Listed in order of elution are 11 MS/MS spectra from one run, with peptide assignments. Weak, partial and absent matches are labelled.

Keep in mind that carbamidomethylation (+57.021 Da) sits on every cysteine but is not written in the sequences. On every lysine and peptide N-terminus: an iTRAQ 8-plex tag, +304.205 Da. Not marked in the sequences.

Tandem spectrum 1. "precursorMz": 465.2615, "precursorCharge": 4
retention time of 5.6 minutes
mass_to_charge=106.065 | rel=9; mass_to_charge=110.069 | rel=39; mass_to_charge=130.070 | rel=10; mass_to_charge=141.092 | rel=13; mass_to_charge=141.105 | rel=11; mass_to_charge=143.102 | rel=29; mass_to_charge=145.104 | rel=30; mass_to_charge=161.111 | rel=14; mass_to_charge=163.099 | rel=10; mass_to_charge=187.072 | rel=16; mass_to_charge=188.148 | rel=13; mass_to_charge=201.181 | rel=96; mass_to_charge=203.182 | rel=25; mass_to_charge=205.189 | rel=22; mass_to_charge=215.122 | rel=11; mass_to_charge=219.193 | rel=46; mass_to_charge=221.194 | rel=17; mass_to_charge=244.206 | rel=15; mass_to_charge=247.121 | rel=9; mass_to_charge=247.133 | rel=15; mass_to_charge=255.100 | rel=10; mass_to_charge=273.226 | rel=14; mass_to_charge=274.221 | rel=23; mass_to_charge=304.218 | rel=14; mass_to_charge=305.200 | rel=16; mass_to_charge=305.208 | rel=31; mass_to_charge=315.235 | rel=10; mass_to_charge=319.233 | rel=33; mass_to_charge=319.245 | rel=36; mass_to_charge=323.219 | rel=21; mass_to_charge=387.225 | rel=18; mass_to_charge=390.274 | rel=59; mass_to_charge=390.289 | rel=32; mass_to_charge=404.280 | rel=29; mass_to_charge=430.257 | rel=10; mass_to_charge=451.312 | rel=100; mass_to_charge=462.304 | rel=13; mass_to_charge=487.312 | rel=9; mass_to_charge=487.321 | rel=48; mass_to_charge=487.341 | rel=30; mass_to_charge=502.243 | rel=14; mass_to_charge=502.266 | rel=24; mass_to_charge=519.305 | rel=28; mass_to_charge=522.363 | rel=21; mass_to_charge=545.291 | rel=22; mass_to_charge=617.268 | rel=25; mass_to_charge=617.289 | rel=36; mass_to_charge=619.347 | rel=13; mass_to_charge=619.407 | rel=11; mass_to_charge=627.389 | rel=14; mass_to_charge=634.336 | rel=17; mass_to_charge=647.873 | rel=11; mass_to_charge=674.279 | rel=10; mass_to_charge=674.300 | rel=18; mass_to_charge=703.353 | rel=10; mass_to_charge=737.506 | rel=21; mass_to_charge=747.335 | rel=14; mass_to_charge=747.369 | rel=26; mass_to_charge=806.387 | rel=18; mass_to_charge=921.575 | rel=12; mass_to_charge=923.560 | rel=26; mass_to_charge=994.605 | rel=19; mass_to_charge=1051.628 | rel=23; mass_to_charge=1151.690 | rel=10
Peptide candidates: no reliable match

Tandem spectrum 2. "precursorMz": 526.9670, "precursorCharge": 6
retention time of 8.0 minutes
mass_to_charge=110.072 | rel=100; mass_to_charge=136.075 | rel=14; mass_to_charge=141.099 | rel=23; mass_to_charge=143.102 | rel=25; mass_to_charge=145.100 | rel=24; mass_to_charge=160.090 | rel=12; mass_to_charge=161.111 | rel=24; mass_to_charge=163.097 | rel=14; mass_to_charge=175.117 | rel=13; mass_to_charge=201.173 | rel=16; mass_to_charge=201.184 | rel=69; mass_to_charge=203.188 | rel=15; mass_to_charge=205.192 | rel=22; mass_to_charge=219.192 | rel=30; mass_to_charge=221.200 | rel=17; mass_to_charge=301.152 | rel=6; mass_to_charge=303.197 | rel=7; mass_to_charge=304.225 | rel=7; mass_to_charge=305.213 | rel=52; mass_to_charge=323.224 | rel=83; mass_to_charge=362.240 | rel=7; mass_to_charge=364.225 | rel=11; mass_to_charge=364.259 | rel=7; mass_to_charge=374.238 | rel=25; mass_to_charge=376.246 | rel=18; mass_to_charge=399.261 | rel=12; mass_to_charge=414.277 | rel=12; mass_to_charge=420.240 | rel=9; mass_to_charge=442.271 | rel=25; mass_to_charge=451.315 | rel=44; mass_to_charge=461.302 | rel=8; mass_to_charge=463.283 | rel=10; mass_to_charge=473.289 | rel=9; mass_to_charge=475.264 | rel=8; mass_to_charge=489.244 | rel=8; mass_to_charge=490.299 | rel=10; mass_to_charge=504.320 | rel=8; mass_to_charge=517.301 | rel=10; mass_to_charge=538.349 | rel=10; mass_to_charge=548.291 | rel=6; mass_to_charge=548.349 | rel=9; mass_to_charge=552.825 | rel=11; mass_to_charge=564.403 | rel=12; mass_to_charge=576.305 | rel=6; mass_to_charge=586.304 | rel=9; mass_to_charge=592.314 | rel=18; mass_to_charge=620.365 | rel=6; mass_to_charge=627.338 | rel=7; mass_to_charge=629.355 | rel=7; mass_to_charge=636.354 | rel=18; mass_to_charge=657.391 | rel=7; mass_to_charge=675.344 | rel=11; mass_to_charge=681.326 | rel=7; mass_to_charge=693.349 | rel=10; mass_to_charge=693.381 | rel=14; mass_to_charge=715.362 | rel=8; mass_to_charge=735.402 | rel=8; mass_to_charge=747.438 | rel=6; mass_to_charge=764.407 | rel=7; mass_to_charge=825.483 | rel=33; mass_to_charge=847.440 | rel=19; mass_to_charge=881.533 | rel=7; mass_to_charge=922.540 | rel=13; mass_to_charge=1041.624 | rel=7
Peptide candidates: not identified

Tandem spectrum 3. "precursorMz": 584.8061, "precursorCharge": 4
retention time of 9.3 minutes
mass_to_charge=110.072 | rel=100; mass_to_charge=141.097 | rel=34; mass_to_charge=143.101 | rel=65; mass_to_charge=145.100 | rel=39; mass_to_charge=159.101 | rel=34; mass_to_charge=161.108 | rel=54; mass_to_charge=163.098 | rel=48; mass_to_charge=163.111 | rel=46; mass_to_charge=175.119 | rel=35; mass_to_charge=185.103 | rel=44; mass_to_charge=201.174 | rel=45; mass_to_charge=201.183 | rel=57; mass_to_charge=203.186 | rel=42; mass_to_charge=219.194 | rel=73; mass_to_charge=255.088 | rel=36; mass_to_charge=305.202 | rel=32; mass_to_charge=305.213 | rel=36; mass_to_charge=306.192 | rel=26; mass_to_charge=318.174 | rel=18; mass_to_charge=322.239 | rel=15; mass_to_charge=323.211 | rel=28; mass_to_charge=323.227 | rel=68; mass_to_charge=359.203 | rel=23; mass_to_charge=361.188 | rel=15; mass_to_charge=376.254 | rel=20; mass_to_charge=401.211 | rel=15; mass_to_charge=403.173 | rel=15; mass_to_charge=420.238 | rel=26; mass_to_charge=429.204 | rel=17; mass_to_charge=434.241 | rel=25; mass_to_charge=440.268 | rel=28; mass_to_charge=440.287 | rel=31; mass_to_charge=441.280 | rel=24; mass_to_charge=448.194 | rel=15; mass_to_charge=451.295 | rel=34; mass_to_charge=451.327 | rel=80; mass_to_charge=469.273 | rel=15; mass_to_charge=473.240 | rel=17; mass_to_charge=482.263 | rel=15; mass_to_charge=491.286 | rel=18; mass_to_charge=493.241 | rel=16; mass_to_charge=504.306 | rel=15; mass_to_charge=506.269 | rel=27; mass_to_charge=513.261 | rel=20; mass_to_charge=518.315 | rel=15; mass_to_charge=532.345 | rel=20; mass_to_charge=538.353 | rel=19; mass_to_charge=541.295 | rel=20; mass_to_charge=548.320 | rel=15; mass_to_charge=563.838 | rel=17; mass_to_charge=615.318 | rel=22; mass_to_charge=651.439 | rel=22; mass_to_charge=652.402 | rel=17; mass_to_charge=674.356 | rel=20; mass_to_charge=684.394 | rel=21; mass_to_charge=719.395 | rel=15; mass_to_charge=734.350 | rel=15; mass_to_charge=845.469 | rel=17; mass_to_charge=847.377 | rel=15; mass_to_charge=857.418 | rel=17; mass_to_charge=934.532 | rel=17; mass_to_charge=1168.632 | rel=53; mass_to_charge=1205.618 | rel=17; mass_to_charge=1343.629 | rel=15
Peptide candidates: no confident match

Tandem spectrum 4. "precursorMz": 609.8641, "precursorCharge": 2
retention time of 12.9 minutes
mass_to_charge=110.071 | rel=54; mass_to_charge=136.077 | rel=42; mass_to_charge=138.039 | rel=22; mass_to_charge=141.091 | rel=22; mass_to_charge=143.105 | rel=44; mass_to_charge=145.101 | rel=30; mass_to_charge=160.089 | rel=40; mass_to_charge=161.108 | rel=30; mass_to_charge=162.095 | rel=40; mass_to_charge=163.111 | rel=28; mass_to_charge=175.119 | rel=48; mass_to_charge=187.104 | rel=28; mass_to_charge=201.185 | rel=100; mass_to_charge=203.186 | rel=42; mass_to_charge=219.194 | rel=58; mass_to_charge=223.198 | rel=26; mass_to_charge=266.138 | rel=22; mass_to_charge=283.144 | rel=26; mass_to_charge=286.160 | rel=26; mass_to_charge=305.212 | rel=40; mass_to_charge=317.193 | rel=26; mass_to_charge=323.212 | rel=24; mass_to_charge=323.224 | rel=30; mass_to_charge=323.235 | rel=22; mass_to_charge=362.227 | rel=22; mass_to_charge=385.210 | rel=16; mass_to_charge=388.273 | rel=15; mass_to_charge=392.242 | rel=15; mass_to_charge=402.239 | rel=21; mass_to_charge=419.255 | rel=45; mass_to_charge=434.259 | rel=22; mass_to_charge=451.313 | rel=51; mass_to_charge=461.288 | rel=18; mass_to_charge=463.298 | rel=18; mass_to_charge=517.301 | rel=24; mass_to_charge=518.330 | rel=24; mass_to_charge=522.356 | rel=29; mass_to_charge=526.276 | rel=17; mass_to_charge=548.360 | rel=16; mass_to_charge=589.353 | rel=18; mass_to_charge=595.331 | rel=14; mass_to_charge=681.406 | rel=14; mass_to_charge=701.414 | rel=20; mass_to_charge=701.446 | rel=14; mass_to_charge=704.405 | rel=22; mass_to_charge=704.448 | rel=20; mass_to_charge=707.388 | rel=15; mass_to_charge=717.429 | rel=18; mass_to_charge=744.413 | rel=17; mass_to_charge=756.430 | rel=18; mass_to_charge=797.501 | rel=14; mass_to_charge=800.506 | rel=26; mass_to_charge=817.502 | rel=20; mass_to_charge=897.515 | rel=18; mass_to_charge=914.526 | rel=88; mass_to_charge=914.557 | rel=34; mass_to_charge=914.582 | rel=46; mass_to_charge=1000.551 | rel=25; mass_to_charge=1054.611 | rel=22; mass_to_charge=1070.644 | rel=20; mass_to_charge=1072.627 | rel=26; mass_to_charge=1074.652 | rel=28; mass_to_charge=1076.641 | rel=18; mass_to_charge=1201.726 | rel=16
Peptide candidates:
* NVSVLVQR, 0.25
Matched peaks:
y1: 175.119
intact tag: 305.212
y7-NH3^2+: 392.242
y3: 402.239
b1: 419.255
b2: 518.330
y7: 800.506
b5: 817.502

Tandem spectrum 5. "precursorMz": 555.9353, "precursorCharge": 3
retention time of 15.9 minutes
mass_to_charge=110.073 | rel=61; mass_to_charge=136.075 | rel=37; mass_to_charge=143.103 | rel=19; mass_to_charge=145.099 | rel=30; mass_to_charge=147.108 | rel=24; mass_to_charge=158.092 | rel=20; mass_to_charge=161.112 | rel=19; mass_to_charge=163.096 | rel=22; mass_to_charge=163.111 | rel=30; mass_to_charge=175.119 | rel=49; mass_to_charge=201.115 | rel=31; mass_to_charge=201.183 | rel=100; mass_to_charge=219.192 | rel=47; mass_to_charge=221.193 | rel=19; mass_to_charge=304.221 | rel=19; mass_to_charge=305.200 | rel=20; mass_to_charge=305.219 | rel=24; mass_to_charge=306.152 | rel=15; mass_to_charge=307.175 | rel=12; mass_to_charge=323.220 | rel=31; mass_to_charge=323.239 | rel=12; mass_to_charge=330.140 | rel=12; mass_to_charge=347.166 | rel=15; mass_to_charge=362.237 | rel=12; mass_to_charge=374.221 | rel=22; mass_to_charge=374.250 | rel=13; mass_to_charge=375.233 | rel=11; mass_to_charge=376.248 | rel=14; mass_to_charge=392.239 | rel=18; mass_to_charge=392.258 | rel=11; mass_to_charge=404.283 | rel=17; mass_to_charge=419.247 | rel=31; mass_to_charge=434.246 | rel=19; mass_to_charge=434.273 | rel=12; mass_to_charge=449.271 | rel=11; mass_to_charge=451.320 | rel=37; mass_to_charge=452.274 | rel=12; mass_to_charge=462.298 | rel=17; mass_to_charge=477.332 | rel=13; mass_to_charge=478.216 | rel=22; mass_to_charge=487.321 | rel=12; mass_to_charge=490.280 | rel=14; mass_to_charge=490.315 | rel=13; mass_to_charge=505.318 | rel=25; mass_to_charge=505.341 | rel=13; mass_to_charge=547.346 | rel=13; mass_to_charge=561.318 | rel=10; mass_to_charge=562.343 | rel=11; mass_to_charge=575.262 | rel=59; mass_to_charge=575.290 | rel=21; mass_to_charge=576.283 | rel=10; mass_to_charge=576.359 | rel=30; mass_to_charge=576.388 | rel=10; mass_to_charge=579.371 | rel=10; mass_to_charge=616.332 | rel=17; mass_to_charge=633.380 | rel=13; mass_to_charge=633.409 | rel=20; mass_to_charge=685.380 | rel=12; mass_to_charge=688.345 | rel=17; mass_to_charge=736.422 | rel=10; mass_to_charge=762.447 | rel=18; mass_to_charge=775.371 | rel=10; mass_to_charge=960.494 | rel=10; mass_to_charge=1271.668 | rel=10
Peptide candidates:
* GDREEEEEGRR, 0.45
Matched peaks:
y1-NH3: 158.092
y1: 175.119
b1: 362.237
a2: 449.271
b7^2+: 575.262
b3-NH3: 616.332
y6: 775.371

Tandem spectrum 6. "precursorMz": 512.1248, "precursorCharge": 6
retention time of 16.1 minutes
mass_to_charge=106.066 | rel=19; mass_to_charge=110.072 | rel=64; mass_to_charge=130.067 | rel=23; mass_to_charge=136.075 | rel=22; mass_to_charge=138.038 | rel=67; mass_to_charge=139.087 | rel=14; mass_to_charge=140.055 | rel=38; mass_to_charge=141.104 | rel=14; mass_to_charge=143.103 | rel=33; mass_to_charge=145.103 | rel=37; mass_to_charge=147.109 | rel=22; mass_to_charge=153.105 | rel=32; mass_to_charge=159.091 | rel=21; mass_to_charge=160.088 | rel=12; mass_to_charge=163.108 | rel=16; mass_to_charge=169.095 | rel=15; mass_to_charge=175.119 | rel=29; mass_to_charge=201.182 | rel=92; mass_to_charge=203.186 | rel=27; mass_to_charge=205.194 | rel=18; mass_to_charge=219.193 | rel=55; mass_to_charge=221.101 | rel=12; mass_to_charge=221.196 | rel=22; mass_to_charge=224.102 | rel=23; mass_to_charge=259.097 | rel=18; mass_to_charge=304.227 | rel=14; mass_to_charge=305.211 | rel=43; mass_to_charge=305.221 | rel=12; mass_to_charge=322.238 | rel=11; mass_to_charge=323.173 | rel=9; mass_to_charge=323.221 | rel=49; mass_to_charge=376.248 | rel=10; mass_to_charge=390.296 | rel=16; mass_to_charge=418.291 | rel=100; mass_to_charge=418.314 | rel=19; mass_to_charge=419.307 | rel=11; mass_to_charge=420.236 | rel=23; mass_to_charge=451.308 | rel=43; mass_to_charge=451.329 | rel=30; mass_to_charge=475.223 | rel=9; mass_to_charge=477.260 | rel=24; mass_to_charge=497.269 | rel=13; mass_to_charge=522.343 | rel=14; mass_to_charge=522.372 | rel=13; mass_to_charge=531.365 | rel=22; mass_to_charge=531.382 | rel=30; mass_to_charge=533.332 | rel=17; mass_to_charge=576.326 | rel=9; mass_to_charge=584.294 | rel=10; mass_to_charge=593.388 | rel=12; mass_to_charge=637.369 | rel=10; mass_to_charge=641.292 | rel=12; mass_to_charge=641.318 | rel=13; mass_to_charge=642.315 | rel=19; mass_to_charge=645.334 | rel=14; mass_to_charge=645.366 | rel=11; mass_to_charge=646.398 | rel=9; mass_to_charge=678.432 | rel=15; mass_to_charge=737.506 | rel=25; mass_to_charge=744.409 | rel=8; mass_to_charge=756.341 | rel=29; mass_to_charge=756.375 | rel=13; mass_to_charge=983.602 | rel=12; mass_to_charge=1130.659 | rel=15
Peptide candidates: unidentified

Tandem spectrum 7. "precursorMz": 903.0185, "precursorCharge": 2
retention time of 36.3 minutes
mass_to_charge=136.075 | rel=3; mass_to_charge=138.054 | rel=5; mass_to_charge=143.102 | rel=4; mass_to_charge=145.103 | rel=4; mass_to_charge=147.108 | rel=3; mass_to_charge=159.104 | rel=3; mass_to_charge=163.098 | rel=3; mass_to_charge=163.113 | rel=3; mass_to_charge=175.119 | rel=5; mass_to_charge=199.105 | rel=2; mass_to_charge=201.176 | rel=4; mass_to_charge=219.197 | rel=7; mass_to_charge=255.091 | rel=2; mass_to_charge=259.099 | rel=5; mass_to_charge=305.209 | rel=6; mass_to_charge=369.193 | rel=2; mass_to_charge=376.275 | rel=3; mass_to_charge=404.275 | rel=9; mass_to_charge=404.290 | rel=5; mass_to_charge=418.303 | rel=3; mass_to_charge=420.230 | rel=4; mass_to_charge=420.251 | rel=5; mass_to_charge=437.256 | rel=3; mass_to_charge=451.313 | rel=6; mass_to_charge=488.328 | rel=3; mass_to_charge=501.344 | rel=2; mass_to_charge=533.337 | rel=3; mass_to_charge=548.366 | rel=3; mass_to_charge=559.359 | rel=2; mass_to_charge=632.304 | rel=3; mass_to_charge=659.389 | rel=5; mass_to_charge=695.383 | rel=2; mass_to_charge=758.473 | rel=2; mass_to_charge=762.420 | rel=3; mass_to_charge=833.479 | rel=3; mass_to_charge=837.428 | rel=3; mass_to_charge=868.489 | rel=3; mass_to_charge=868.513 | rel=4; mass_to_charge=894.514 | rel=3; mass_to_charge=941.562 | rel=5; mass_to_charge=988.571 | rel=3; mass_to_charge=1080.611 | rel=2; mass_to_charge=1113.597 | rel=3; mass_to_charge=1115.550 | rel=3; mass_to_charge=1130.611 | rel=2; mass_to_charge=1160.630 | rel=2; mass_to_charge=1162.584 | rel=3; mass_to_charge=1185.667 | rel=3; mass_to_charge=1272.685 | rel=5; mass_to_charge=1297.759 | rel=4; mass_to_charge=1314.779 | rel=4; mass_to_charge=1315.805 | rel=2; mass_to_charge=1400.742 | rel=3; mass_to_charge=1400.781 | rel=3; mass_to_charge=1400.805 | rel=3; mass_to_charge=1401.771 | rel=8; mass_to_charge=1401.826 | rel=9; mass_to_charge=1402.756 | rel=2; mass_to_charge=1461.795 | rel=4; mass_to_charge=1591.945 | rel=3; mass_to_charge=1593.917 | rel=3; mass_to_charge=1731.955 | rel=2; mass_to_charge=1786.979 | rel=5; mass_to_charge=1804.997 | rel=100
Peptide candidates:
* DLSAAAQLGDLSALR, 0.65
Matched peaks:
y1: 175.119
y5: 559.359
b5: 762.420
b6: 833.479
y12: 1185.667
y13: 1272.685

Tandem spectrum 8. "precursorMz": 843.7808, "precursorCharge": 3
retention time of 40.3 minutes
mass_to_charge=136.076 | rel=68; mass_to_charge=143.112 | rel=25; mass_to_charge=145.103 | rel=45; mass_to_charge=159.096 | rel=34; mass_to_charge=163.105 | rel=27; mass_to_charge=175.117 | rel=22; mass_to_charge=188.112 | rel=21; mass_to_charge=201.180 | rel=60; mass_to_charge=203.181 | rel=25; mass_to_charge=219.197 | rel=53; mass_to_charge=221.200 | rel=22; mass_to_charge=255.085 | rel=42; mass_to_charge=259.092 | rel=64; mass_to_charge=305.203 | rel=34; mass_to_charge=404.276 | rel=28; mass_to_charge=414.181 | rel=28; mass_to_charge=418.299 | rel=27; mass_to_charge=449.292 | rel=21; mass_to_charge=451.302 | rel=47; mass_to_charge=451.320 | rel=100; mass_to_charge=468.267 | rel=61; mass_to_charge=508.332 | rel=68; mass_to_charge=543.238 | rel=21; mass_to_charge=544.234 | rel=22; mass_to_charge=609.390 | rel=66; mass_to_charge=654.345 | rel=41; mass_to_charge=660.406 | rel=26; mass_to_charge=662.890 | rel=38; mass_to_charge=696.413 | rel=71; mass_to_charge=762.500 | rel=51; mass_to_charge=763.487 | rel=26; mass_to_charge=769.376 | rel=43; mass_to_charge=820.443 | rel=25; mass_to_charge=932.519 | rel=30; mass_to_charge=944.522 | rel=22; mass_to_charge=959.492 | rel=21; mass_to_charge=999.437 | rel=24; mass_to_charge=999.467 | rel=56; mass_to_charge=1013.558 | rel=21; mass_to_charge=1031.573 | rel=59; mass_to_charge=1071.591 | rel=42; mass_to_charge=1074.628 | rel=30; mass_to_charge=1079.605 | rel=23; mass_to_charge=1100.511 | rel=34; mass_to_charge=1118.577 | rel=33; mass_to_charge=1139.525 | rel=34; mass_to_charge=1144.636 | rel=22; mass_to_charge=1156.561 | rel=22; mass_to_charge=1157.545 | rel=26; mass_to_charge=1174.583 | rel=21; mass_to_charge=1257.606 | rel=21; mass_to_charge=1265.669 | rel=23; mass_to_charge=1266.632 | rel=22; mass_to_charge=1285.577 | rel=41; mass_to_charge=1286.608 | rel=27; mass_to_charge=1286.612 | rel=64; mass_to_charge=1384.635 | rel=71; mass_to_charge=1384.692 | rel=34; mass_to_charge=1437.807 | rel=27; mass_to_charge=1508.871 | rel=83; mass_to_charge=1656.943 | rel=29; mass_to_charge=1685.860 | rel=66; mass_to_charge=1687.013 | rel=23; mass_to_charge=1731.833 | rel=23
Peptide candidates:
* YWDTETGQVISTFSTGK isolated at M+1, 0.90
Matched peaks:
imm Y: 136.076
y3^2+: 305.203
y1: 451.320
b1: 468.267
y2: 508.332
y3: 609.390
b2: 654.345
y4: 696.413
b3: 769.376
y6: 944.522
b5: 999.467
y7-H2O: 1013.558
y7: 1031.573
b6: 1100.511
b7-H2O: 1139.525
y8: 1144.636
b7: 1157.545
b8: 1285.577
b9: 1384.692
b12: 1685.860

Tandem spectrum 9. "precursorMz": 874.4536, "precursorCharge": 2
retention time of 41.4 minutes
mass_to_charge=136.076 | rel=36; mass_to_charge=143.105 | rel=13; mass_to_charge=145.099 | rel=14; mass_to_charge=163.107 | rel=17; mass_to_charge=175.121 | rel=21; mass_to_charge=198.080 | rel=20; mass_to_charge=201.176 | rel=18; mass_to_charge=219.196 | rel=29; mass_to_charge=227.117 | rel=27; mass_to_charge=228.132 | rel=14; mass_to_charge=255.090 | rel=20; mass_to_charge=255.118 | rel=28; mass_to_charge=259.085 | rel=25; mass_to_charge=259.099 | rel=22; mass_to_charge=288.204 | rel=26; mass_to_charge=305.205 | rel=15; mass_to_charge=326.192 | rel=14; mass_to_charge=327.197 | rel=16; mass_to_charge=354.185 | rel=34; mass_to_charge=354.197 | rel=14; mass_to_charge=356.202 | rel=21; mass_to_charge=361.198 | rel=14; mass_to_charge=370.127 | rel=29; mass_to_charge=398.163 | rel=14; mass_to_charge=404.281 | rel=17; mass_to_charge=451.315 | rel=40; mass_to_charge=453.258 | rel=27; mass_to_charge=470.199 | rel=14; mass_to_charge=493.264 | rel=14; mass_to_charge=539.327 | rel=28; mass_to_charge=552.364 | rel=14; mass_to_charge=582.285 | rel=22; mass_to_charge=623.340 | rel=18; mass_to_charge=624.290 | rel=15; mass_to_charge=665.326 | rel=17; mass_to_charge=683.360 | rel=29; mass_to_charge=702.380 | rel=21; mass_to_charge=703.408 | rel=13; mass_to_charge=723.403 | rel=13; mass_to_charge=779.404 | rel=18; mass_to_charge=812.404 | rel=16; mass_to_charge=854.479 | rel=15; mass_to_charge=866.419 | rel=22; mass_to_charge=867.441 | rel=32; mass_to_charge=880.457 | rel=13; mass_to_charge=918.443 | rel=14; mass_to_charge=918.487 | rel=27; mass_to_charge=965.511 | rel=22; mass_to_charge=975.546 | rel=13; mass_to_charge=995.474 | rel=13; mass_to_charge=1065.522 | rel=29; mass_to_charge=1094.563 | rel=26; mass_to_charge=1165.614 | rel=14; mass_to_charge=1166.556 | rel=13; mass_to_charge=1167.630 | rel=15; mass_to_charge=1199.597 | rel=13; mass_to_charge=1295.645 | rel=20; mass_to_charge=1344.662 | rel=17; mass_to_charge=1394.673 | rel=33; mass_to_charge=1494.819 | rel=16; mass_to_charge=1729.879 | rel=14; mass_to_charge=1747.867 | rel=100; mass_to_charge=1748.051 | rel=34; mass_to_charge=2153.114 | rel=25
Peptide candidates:
* CSNISDIDPVPAR, 0.45
Matched peaks:
y1: 175.121
y5: 539.327
b4: 779.404
b5: 866.419
b7: 1094.563

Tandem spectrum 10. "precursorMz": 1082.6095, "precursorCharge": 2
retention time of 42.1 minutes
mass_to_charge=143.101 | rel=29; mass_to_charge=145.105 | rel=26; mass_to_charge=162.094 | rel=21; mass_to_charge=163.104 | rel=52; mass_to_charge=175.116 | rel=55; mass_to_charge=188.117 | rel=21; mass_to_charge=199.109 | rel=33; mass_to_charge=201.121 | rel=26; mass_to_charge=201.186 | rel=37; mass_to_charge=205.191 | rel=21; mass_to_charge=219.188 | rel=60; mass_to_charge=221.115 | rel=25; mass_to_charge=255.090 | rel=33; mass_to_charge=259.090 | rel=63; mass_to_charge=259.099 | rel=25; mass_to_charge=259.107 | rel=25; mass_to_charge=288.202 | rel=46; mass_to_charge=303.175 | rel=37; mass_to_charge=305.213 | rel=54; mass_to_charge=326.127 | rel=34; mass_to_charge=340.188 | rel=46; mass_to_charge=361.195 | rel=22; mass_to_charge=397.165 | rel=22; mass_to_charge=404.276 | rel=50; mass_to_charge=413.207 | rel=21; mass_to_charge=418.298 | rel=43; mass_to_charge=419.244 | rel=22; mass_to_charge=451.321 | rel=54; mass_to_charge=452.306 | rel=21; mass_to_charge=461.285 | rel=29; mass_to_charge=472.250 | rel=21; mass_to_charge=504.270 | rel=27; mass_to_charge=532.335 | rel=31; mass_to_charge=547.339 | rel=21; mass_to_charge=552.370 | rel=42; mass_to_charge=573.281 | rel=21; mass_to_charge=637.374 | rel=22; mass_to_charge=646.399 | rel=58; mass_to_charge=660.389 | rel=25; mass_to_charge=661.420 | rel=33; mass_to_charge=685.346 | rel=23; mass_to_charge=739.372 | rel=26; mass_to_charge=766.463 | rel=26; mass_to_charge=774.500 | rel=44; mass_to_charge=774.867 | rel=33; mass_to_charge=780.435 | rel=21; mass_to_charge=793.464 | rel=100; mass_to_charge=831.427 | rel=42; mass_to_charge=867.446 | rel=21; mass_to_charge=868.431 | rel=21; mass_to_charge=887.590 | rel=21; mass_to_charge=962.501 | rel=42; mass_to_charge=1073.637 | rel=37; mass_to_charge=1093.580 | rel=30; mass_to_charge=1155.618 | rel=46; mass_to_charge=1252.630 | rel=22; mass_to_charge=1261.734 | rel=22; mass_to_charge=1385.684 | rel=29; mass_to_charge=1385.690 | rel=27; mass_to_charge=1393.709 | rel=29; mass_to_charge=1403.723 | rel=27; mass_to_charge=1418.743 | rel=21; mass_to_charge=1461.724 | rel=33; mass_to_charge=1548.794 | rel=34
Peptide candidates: not identified

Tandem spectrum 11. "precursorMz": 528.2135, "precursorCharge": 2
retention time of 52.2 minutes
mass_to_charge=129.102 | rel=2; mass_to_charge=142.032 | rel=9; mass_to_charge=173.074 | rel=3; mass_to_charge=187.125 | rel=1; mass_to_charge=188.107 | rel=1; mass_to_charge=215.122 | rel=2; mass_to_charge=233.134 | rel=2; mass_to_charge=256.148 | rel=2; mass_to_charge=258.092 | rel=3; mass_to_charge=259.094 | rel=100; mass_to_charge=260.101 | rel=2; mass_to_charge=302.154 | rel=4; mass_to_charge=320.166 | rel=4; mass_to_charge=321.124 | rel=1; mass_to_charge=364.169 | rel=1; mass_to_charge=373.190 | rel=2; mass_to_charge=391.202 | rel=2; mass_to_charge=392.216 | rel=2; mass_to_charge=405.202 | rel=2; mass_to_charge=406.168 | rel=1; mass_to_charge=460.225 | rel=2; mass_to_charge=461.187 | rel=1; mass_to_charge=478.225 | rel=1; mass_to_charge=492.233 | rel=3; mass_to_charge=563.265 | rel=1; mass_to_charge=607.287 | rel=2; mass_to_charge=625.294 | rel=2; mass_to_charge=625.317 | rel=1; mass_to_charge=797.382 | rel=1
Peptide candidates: no peptide assigned

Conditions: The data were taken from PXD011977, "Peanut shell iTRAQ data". Sample from Arachis hypogaea. The sample: run type: fraction series; material: shell; extract: high-pH reversed-phase peptide fraction; itraq channels: mixed treatment conditions. Proteolysis was carried out with trypsin. Tandem mass spectra were obtained on TripleTOF 5600.